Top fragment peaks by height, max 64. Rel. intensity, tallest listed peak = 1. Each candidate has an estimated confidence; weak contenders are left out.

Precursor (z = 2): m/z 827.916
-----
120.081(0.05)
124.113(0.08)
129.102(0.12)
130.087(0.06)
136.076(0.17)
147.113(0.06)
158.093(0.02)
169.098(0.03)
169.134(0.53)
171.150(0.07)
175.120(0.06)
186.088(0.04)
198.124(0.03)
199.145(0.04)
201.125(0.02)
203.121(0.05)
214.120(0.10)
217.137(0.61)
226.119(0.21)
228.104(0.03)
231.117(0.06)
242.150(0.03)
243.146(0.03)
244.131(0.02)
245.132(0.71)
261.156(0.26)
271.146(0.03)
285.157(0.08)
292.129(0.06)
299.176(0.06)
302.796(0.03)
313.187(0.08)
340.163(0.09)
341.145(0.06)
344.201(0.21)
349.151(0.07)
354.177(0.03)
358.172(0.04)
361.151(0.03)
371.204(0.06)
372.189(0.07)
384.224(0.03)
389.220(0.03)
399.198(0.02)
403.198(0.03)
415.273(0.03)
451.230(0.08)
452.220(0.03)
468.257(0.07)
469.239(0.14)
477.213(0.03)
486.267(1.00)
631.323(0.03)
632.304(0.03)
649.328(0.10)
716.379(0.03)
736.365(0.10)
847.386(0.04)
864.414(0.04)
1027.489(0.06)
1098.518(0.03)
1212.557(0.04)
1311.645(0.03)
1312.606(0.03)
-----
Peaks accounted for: 147.113: y1 +K | 261.156: y2 +N | 389.220: y3 +Q | 486.267: y4 +P | 649.328: y5 +Y | 736.365: y6 +S | 864.414: y7 +Q | 1027.489: y8 +Y | 1098.518: y9 +A | 1212.557: y10 +N | 1311.645: y11 +V | 245.132: b2 +LM | 344.201: b3 +V | 129.102: y1-H2O | 130.087: y1-NH3 | 243.146: y2-H2O | 244.131: y2-NH3 | 371.204: y3-H2O | 372.189: y3-NH3 | 468.257: y4-H2O | 469.239: y4-NH3 | 632.304: y5-NH3 | 847.386: y7-NH3 | 217.137: a2 | 158.093: int(NA-CO) | 171.150: int(VV-CO) | 186.088: int(NA) | 198.124: int(PQ-CO) | 199.145: int(VV) | 203.121: int(MV-CO) | 214.120: int(VN) | 226.119: int(PQ) | 231.117: int(MV) | 285.157: int(VNA) | 292.129: int(YQ) | 313.187: int(VVN) | 340.163: int(PQN) | 349.151: int(NAY) | 384.224: int(VVNA) | 477.213: int(NAYQ) | 136.076: imm. Y
Proposed sequence: LMVVNAYQSYPQNK (prob. 0.99)
PTMs: none; Protein: Colicin (PMIP30, B1VJ71); Position in protein: 269-282; Protein's organism: Proteus mirabilis; Observed mass: 1653.817 Da

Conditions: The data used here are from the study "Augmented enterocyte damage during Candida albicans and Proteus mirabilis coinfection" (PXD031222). Species in the dataset: Candida albicans and Proteus mirabilis HI4320. Sample conditions: strain: HI4320; medium: KBM cell culture medium; treatment: none (unconditioned medium); time: 5 h. Proteins were subjected to digestion with trypsin. MS/MS acquired on Q Exactive HF.